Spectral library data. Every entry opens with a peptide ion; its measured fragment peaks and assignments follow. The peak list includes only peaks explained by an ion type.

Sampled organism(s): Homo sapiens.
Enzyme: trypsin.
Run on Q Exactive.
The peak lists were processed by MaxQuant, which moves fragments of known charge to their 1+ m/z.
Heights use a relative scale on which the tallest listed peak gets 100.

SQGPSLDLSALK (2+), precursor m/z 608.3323
129.10	87	y1-H2O
130.09	44	y1-NH3
147.11	72	y1
198.09	11	b2-H2O
199.07	35	b2-NH3
216.10	100	b2
224.11	10	int GPS-H2O
242.11	15	int GPS
256.10	14	b3-NH3
260.20	32	y2
273.12	26	b3
331.24	18	y3
387.19	12	int DLSA
413.21	42	int PSLD
418.27	42	y4
531.35	49	y5
646.38	51	y6
759.47	26	y7
846.50	48	y8
943.55	34	y9
1000.57	85	y10
Certainty: 0.99

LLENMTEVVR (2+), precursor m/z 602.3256
158.09	5	y1-NH3
175.12	41	y1
199.18	74	a2
227.18	28	b2
257.16	6	y2-NH3
274.19	15	y2
357.18	5	int LEN
373.26	17	y3
502.30	15	y4
734.39	27	y6
848.43	63	y7
959.47	11	y8-H2O
960.46	7	y8-NH3
977.48	100	y8
1090.56	21	y9
Certainty: 0.99

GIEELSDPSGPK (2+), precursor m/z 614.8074
129.10	14	y1-H2O
130.09	6	y1-NH3
143.12	72	a2
147.11	9	y1
171.11	26	b2
185.09	3	int PS
201.12	12	int LS
213.09	8	int DP
215.14	23	int IE-CO
231.10	8	int EE-CO
241.08	11	int EE-H2O
242.11	3	int PSG
243.13	7	int IE
244.17	14	y2
259.09	16	int EE
300.16	9	b3
301.19	16	y3
388.22	10	y4
429.20	3	b4
467.27	6	y5-H2O
485.28	100	y5
600.31	10	y6
687.33	35	y7
800.42	24	y8
911.45	3	y9-H2O
929.47	9	y9
1058.51	7	y10
Certainty: 0.99